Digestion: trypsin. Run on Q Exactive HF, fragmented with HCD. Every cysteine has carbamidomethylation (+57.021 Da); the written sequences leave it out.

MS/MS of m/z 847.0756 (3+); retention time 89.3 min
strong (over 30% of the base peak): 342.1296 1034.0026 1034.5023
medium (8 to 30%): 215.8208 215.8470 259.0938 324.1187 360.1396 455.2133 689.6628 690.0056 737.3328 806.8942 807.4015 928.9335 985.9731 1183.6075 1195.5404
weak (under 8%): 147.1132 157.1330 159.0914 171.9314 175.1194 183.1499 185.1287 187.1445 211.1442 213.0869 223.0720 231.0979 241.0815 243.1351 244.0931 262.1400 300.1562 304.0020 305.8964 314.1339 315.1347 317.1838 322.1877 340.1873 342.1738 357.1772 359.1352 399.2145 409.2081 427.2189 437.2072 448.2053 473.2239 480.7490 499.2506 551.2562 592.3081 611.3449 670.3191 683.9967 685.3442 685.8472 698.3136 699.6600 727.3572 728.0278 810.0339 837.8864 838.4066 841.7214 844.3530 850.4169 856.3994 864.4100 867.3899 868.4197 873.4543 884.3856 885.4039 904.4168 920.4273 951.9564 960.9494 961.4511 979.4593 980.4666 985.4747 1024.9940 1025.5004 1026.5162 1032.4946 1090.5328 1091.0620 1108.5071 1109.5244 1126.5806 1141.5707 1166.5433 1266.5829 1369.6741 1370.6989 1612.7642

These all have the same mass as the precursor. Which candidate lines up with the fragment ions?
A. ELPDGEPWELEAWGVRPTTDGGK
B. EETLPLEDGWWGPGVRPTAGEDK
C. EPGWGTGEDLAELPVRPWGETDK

Chosen: B (EETLPLEDGWWGPGVRPTAGEDK). b and y ions matched: 5 for A, 18 for B and 2 for C.

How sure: very high
Peak annotations:
mz,ion
147.11,y1
262.14,y2
448.21,y4
873.45,y8
1126.58,y11
1183.61,y12
592.31,y12^2+
1369.67,y13
685.34,y13^2+
806.89,y15^2+
864.41,y16^2+
928.93,y17^2+
985.47,y18^2+
1034.00,y19^2+
1090.53,y20^2+
259.09,b2
360.14,b3
473.22,b4
920.43,y17-NH3^2+
1024.99,y19-H2O^2+
1025.50,y19-NH3^2+
241.08,b2-H2O
342.13,b3-H2O
455.21,b4-H2O
951.96,b17-NH3^2+
231.10,a2
340.19,int. PLE
359.14,int. DGW
698.31,int. PLEDGW
159.09,imm W
685.85,y13^2+ M+1
807.40,y15^2+ M+1
985.97,y18^2+ M+1
1034.50,y19^2+ M+1